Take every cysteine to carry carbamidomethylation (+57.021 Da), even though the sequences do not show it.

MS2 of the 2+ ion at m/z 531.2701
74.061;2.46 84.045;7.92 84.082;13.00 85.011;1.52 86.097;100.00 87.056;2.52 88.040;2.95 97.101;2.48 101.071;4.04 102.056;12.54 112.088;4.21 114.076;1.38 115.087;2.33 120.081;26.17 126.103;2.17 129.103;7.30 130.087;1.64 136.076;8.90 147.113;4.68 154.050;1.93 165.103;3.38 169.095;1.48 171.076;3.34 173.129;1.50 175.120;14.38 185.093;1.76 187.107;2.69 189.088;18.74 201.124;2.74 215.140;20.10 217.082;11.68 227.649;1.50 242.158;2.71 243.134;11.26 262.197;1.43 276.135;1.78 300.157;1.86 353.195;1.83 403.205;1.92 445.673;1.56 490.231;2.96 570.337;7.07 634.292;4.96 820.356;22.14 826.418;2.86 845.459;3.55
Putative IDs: none found
Neutral mass: 1060.526 Da

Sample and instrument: Proteins were subjected to digestion with trypsin. Analysis was carried out on Q Exactive Plus. Fragment peaks have been charge-reduced to 1+ wherever their charge could be determined.